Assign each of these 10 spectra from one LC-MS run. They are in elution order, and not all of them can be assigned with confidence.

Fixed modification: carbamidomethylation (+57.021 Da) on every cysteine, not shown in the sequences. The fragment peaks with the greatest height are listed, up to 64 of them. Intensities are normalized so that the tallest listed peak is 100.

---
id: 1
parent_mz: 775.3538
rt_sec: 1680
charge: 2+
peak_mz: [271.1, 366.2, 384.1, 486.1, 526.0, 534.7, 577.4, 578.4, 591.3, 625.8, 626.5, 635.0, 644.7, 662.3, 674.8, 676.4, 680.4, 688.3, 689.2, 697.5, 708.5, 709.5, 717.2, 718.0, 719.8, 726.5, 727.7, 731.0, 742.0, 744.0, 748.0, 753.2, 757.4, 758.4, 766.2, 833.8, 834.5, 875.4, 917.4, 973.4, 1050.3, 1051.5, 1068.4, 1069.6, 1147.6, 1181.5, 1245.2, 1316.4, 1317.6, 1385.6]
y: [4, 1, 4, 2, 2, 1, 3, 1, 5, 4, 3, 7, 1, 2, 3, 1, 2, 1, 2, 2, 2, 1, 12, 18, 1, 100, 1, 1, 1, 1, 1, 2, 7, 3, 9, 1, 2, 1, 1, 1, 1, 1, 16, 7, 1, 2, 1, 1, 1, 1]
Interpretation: SNS[+79.9663]LPHSAVSNAASK
Conf.: leaning, 75%
Lower-ranked matches: S[+79.9663]NSLPHSAVSNAASK (doubtful, 20%)
Precursor neutral mass: 1548.693 Da
Peak annotations, taking the likeliest candidate:
mz,ion
577.4,y6
486.1,y10^2
1068.4,y11
1181.5,y12
591.3,y12^2
674.8,y13^2
625.8,y13-H3PO4^2
271.1,b3-H3PO4
384.1,b4-H3PO4
875.4,b9-H3PO4
1147.6,b12-H3PO4
726.5,prec-H3PO4^2
766.2,prec-H2O^2
578.4,y6 M+1
1069.6,y11 M+1

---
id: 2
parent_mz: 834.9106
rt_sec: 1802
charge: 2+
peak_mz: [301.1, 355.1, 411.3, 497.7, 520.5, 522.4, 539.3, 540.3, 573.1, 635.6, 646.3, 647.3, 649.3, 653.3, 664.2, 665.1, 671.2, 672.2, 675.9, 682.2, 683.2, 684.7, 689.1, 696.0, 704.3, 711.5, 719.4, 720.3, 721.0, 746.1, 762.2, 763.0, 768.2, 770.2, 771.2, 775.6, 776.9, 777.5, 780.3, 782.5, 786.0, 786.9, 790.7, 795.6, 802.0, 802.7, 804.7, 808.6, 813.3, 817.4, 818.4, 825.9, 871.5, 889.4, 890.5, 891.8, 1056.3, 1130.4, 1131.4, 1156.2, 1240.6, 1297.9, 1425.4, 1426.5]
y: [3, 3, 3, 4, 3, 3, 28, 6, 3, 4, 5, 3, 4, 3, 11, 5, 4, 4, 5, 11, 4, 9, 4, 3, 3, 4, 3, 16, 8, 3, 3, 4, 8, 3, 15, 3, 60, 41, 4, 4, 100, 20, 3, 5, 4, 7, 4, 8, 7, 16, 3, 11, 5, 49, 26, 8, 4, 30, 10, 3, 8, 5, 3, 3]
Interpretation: TQAAGPSS[+79.9663]PPRPPTPK
Conf.: fairly confident, 95%
Mods: phosphorylation on S8
Monoisotopic mass: 1667.8032 Da
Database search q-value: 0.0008
Organism: Mus musculus
Precursor neutral mass: 1667.807 Da
Order taken from the database: T1-Q2, P6-S8, P9-R11, P12-T14, P15-K16
Peak annotations:
mz,ion
539.3,y5
889.4,y8
1240.6,y11
649.3,y12^2
684.7,y13^2
720.3,y14^2
301.1,b3
780.3,b8
1130.4,b11
1425.4,b14
871.5,y8-H2O
355.1,b4-NH3
682.2,b8-H3PO4
762.2,b8-H2O
664.2,b14-H3PO4^2
786.0,prec-H3PO4^2
825.9,prec-H2O^2
540.3,y5 M+1
683.2,b8-H3PO4 M+1
890.5,y8 M+1
1131.4,b11 M+1

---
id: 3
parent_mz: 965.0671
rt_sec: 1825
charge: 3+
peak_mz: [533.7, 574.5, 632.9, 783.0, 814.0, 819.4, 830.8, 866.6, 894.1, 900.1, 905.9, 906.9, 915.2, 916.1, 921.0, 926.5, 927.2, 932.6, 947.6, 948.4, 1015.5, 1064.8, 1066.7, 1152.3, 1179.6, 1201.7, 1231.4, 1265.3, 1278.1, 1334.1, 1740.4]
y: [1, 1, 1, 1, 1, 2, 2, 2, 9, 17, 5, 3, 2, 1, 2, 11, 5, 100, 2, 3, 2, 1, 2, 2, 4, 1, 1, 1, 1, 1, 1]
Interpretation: [-17.0265]-QRGS[+79.9663]ETGSETHESDLAPS[+79.9663]DKEAPPPK
Conf.: doubtful, 20%
Lower-ranked matches: [-17.0265]-QRGS[+79.9663]ETGSETHES[+79.9663]DLAPSDKEAPPPK (doubtful, 20%); [-17.0265]-QRGSETGS[+79.9663]ETHESDLAPS[+79.9663]DKEAPPPK (doubtful, 10%); [-17.0265]-QRGSETGS[+79.9663]ETHES[+79.9663]DLAPSDKEAPPPK (doubtful, 5%)
Precursor neutral mass: 2892.179 Da
Peak annotations, taking the likeliest candidate:
mz,ion
1179.6,b22-H3PO4^2
932.6,prec-H3PO4^3

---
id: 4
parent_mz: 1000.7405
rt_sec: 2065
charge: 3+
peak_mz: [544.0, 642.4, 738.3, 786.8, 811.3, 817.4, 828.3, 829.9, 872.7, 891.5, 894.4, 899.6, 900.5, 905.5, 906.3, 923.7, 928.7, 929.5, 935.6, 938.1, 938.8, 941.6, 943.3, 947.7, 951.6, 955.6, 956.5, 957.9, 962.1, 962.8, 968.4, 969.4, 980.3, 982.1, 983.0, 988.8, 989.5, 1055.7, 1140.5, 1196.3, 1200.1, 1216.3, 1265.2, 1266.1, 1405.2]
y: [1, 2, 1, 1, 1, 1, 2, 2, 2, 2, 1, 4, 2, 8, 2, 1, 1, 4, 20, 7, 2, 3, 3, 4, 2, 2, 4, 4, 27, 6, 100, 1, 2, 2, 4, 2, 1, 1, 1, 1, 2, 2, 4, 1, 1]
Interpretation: TS[+79.9663]PADHGGSVGS[+79.9663]ESGGSAVDSVAGEHSVSGR
Conf.: doubtful, 35%
Lower-ranked matches: TSPADHGGS[+79.9663]VGS[+79.9663]ESGGSAVDSVAGEHSVSGR (doubtful, 25%); TS[+79.9663]PADHGGS[+79.9663]VGSESGGSAVDSVAGEHSVSGR (doubtful, 10%)
Precursor neutral mass: 2999.200 Da
Peak annotations, taking the likeliest candidate:
mz,ion
899.6,y9
829.9,y18^2
905.5,y29-H2O^3
968.4,prec-H3PO4^3
900.5,y9 M+1

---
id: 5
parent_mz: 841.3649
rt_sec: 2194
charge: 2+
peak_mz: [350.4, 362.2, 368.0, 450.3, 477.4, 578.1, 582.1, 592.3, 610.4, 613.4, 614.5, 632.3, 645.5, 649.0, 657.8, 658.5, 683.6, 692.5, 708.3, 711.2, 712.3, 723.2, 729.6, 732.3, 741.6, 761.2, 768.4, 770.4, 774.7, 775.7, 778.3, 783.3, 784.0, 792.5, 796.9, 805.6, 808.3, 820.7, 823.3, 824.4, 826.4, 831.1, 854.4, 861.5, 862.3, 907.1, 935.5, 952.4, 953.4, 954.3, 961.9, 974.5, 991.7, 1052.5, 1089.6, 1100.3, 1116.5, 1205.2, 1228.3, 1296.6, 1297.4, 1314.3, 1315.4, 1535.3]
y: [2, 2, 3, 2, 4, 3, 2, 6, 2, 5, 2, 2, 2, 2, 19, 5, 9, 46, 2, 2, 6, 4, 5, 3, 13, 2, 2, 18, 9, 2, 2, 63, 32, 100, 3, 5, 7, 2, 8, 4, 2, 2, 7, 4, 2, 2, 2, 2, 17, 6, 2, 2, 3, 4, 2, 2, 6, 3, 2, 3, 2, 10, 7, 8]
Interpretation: VTS[+79.9663]PTYVMMDDSKK
Conf.: confident, 99%
Mods: phosphorylation on S3
Monoisotopic mass: 1680.7140 Da
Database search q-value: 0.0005
Organism: Mus musculus
Precursor neutral mass: 1680.715 Da
Order taken from the database: V1-T2, P4-T5, S12-K14
Peak annotations:
mz,ion
362.2,y3
592.3,y5
723.2,y6
854.4,y7
953.4,y8
1116.5,y9
657.8,y11^2
741.6,y12^2
368.0,b3
1296.6,y11-H2O
692.5,y12-H3PO4^2
732.3,y12-H2O^2
783.3,y13-H2O^2
711.2,b6-H2O
712.3,b6-NH3
861.5,b8-H3PO4
792.5,prec-H3PO4^2
862.3,b8-H3PO4 M+1
954.3,y8 M+1

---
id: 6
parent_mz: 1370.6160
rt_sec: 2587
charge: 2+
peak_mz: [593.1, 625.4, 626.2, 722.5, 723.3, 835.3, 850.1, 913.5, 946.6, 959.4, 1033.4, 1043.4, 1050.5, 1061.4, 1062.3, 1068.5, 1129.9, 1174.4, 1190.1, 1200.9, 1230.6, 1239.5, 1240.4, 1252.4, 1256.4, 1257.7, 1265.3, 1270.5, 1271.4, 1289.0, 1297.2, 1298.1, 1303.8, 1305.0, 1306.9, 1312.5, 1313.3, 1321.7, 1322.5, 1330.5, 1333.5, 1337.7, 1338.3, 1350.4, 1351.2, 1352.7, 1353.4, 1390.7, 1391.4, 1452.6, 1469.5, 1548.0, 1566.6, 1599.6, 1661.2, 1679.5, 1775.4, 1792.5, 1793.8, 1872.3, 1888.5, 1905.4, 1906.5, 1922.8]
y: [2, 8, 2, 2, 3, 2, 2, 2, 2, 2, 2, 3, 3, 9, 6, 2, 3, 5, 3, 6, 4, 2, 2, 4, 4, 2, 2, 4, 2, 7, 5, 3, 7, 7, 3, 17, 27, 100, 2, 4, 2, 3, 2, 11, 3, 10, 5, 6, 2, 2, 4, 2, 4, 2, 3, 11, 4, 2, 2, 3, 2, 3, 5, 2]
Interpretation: GGNNRGS[+79.9663]PGALSSDSELPENPYSQVK
Conf.: leaning, 65%
Lower-ranked matches: GGNNRGSPGALSS[+79.9663]DSELPENPYSQVK (doubtful, 25%); GGNNRGSPGALS[+79.9663]SDSELPENPYSQVK (doubtful, 10%)
Organism: Mus musculus
Precursor neutral mass: 2739.217 Da
Peak annotations, taking the likeliest candidate:
mz,ion
835.3,y7
1174.4,y10
1390.7,y12
1313.3,y24^2
723.3,b7
1350.4,b14
1566.6,b16
625.4,b7-H3PO4
850.1,b10-H3PO4
1050.5,b12-H3PO4
1252.4,b14-H3PO4
1061.4,y9 or b11
1679.5,b17 or y15
1321.7,prec-H3PO4^2
626.2,b7-H3PO4 M+1

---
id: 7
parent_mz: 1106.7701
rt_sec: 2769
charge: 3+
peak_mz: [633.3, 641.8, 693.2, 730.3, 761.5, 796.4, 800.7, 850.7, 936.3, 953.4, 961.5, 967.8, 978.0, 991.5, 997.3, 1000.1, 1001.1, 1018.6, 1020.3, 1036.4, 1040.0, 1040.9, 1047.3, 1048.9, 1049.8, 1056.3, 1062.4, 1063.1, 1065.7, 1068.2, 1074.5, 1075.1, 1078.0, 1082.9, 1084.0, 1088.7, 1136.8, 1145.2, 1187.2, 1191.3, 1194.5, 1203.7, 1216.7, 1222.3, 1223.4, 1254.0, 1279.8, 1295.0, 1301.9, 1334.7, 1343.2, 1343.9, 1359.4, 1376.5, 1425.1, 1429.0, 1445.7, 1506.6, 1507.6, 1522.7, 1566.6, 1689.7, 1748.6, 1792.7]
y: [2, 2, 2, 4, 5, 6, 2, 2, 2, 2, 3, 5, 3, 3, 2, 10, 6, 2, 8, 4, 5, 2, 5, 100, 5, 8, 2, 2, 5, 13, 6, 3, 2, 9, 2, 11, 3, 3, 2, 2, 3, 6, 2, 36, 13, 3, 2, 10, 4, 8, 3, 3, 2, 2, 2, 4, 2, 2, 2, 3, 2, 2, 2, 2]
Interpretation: SVNKDADSEYLPSNTS[+79.9663]DDDEPYYYYCK
Conf.: tentative, 55%
Lower-ranked matches: SVNKDADSEYLPSNT[+79.9663]SDDDEPYYYYCK (doubtful, 20%); SVNKDADSEYLPS[+79.9663]NTSDDDEPYYYYCK (doubtful, 20%)
Organism: Mus musculus
Precursor neutral mass: 3317.288 Da
Peak annotations, taking the likeliest candidate:
mz,ion
633.3,y4
796.4,y5
1056.3,y7
1048.9,y16^2
1187.2,y18^2
1295.0,y20^2
1445.7,y23^2
1566.6,y25^2
730.3,b7
1222.3,b11
1082.9,b20-H3PO4^2
1334.7,b23-H2O^2
1000.1,y16-H3PO4^2 or y15^2
1223.4,b11 M+1

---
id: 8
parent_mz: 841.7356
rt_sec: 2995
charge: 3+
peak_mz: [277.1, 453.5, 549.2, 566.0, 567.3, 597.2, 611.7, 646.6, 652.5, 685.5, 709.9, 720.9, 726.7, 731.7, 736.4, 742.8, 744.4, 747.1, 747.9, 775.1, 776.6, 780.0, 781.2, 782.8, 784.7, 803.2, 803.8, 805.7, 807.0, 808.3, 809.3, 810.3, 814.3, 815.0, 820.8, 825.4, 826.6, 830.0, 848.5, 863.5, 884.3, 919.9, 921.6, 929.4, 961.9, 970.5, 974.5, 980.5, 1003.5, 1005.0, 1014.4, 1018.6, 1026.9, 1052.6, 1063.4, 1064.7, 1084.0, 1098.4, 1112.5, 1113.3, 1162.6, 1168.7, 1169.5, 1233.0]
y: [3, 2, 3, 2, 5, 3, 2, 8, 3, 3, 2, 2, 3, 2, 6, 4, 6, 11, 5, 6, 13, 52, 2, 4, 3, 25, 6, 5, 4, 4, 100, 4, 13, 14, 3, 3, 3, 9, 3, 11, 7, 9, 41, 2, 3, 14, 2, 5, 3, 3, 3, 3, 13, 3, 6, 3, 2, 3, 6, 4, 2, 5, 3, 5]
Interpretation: VSIGNITLS[+79.9663]PAVSRHS[+79.9663]PVQMNR
Conf.: fairly confident, 90%
Lower-ranked matches: VSIGNITLS[+79.9663]PAVS[+79.9663]RHSPVQMNR (doubtful, 5%)
Mods: phosphorylation on S9 and phosphorylation on S16
Monoisotopic mass: 2522.1866 Da
Organism: Mus musculus
Precursor neutral mass: 2522.185 Da
Order taken from the database: V1-I3, S9-H15, P17-Q19, M20-R22
Peak annotations, taking the likeliest candidate:
mz,ion
744.4,y6
863.5,y14^2
919.9,y15^2
970.5,y16^2
1026.9,y17^2
1084.0,y18^2
1112.5,y19^2
685.5,b7
807.0,b15^2
1052.6,b19^2
814.3,y14-H3PO4^2
921.6,y16-H3PO4^2
747.1,y20-H3PO4^3
1003.5,b19-H3PO4^2
780.0,y13^2 or y20^3
809.3,prec-H3PO4^3

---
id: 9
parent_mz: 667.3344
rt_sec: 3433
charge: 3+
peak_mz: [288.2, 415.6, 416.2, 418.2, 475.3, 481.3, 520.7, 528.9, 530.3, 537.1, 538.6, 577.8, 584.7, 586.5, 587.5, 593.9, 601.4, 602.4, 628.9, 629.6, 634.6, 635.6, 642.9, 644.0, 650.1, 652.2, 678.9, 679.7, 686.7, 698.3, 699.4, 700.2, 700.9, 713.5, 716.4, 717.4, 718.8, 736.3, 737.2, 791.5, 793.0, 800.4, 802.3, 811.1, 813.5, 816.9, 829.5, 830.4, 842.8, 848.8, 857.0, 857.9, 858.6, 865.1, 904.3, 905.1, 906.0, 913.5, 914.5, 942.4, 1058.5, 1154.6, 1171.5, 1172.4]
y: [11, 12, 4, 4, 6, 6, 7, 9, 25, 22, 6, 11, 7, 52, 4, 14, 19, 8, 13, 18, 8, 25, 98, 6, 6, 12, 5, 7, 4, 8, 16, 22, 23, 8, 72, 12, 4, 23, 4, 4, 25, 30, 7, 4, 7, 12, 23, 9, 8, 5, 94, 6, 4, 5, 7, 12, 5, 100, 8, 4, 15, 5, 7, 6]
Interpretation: YSRS[+79.9663]LEELLLDANQLR
Conf.: tentative, 45%
Lower-ranked matches: YS[+79.9663]RSLEELLLDANQLR (tentative, 45%)
Organism: Mus musculus
Precursor neutral mass: 1998.981 Da
Peak annotations, taking the likeliest candidate:
mz,ion
288.2,y2
416.2,y3
530.3,y4
601.4,y5
716.4,y6
829.5,y7
942.4,y8
1058.5,b8
1171.5,b9
586.5,b9^2
642.9,b10^2
700.2,b11^2
736.3,b12^2
793.0,b13^2
857.0,b14^2
913.5,b15^2
698.3,y6-H2O
699.4,y6-NH3
1154.6,b9-NH3
593.9,b10-H3PO4^2
602.4,y5 M+1
717.4,y6 M+1
830.4,y7 M+1
1172.4,b9 M+1

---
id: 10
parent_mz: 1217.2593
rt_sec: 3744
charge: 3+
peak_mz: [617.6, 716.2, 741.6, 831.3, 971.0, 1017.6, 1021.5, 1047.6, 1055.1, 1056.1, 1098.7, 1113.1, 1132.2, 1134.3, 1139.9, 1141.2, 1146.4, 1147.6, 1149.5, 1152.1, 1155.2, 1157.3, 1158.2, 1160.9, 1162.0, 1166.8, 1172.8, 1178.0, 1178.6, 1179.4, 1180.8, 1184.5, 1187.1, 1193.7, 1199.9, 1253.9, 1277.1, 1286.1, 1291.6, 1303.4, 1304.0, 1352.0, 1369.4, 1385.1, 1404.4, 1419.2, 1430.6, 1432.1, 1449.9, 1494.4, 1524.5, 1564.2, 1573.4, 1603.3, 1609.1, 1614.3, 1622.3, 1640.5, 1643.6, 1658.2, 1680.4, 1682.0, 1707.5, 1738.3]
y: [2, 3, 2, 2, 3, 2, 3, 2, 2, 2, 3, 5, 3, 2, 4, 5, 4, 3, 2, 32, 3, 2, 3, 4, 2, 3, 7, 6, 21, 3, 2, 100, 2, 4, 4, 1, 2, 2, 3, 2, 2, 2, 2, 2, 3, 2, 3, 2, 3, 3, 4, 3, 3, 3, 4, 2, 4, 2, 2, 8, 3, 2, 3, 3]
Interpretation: VHGLPSTNLQGS[+79.9663]GLS[+79.9663]TGSPEKDGLNLVDVSELLR
Conf.: doubtful, 20%
Lower-ranked matches: VHGLPS[+79.9663]T[+79.9663]NLQGSGLSTGSPEKDGLNLVDVSELLR (doubtful, 10%); VHGLPS[+79.9663]TNLQGSGLS[+79.9663]TGSPEKDGLNLVDVSELLR (doubtful, 10%); VHGLPS[+79.9663]TNLQGSGLSTGS[+79.9663]PEKDGLNLVDVSELLR (doubtful, 5%)
Precursor neutral mass: 3648.756 Da
Peak annotations, taking the likeliest candidate:
mz,ion
831.3,y7
971.0,y18^2
1021.5,y19^2
1622.3,y30^2
1707.5,y32^2
1738.3,b33^2
1141.2,y22-H3PO4^2
1573.4,y30-H3PO4^2
1658.2,y32-H3PO4^2
1178.6,y33-H2O^3 or y33-NH3^3

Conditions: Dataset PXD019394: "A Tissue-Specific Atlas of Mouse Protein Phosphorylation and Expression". The biological source of the sample is Mus musculus. Tissue protein extracts separated by SDS-PAGE (65 µg), gel slices digested in-gel with trypsin; phosphopeptides enriched by SCX fractionation and IMAC; LC-MS/MS on LTQ-Velos-Orbitrap. The sample: run type: fraction series; material: testis; extract: phosphopeptides, SCX-IMAC enrichment; fraction: 8. enzyme=trypsin. Precursors were fragmented using CID. Fragments were measured at unit resolution, so match them within 0.5 m/z.